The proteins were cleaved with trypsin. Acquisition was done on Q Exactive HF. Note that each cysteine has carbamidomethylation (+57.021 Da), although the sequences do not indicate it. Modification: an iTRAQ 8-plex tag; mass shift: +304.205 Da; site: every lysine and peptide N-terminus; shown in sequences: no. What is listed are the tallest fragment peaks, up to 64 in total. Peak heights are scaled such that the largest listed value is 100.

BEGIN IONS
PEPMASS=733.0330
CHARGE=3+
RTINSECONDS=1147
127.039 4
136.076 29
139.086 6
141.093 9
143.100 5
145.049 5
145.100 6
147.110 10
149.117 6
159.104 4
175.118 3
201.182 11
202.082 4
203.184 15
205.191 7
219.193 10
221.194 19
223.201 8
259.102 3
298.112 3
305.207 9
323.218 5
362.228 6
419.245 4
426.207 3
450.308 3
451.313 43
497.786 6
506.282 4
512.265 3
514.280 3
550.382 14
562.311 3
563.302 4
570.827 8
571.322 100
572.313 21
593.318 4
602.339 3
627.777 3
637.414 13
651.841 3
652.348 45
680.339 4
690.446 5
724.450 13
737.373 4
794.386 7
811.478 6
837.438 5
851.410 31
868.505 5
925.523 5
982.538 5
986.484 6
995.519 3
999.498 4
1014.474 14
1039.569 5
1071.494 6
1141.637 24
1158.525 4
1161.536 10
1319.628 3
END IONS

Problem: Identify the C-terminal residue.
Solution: Lysine, written K.

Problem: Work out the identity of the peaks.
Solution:
- 451.31: y1
- 550.38: y2
- 637.41: y3
- 724.45: y4
- 811.48: y5
- 868.51: y6
- 925.52: y7
- 982.54: y8
- 1039.57: y9
- 362.23: b1
- 419.25: b2
- 506.28: b3
- 593.32: b4
- 680.34: b5
- 737.37: b6
- 794.39: b7
- 851.41: b8
- 1014.47: b9
- 1071.49: b10
- 1158.53: b11
- 652.35: a5
- 986.48: a9
- 202.08: int SGG
- 259.10: int SGGG
- 136.08: Imm-Y

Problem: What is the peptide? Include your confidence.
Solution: {"GGSSSGGGYGSGGGGSSSVK": "very strong, 99%"}